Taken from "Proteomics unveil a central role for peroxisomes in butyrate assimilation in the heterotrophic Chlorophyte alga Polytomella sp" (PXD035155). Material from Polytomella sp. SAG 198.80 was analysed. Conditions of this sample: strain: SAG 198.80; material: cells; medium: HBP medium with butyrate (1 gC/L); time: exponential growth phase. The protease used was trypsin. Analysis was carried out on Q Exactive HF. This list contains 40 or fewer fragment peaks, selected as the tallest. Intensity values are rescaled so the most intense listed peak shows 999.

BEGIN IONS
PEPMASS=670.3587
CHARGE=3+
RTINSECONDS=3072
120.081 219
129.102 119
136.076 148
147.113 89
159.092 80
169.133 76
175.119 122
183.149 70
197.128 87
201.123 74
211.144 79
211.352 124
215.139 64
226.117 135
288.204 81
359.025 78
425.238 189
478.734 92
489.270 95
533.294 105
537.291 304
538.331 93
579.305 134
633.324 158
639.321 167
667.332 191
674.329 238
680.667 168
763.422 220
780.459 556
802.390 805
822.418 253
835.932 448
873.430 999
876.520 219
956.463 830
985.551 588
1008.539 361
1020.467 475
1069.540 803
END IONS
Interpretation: LPQPVLDIIM(+15.99)AGAHNTFR
Match confidence: secure, 99%
Competing matches: -
Modified residues: oxidation on M10
Intensity explained: 48%
Protein match: Uncharacterized protein (PPAR00522_LOCUS2750, A0A7S0ULY5)
Peak identities:
mz,ion
120.08,imm(F)
175.12,y1
183.15,a2
211.14,b2
425.24,PVLD internal
674.33,y5
763.42,b7
802.39,y7
835.93,y15²⁺
873.43,y8
876.52,b8
956.46,y9-CH4SO
1020.47,y9